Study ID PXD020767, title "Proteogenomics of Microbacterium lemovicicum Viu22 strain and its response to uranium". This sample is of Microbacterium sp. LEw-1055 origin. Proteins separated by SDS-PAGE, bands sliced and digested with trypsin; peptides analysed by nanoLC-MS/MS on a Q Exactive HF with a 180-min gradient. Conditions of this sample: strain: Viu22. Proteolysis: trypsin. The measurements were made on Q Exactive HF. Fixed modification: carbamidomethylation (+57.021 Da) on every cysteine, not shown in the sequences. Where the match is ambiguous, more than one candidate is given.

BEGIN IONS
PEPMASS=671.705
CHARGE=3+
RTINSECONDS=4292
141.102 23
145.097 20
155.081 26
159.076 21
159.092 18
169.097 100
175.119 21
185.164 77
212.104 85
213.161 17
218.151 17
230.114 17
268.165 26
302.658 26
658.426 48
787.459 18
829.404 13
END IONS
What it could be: {"LVIERDTVDGQEGTLVLR": "toss-up"}
Measured neutral mass: 2012.093 Da
What each peak is: y1 175.119, a2 185.164, b2 213.161, y6 658.426, y7 787.459